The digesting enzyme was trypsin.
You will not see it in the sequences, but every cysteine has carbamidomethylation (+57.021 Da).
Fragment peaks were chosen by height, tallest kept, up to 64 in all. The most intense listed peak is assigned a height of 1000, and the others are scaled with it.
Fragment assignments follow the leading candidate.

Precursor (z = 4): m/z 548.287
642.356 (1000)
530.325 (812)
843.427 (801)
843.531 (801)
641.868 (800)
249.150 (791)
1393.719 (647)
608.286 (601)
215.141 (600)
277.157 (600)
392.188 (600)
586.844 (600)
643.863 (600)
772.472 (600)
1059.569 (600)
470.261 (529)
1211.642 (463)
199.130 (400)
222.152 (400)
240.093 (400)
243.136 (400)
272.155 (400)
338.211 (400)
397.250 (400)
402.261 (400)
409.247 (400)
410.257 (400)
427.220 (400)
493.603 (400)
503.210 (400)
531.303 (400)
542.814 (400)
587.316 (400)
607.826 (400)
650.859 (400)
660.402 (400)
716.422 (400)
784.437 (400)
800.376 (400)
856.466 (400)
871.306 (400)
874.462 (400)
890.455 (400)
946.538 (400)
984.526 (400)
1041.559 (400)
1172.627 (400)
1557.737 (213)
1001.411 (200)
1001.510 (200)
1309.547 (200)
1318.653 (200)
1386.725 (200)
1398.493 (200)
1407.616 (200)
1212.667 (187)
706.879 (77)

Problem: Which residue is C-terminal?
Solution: Lysine, i.e. K.

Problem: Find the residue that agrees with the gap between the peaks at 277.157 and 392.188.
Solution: Gap 115.031: aspartate (D), residue mass 115.027.

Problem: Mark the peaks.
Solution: 530.325: y_4, 772.472: y_6 +LE, 843.531: y_7 +A, 1059.569: y_9 +TD, 1172.627: y_10 +I, 586.844: y_10^2, 650.859: y_11^2 +Q, 843.427: y_14^2 +EQQ, 277.157: b_2 +LY, 392.188: b_3 +D, 890.455: b_7, 642.356: y_5-NH3, 1041.559: y_9-H2O, 641.868: y_11-H2O^2, 470.261: int LENI

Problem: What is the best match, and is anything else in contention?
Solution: LYDIEQQQITDALENIRK
Match confidence: very strong

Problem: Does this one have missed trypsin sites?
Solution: Cleavage was missed after R17, for a total of 1.

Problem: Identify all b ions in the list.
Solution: b2, b3 and b7.

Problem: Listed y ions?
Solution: y4, y6, y7, y9, y10, y11 and y14.

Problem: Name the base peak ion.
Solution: At m/z 642.356: y_5-NH3, corresponding to the last 5 residues (ENIRK), charge 1+ after loss of ammonia.